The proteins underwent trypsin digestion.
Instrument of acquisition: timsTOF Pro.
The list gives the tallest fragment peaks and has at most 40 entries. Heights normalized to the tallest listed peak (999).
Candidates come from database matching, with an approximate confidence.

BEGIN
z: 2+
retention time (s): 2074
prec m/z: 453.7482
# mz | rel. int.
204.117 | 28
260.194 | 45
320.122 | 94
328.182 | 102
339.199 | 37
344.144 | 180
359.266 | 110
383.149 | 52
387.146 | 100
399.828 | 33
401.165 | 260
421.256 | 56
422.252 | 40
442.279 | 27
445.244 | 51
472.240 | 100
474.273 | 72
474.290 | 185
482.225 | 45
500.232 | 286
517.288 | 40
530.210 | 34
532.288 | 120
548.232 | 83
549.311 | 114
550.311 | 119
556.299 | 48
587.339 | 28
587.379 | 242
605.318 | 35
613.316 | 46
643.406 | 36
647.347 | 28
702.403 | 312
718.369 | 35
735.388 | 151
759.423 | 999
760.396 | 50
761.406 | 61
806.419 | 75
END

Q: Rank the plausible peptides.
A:
1. FGDIDVLK - 0.99

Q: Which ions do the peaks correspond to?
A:
260.194	y2
320.122	b3
344.144	internal DID
359.266	y3
401.165	internal GDID
445.244	precursor-NH3(2+)
474.290	y4
548.232	b5
587.379	y5
702.403	y6
759.423	y7
760.396	b7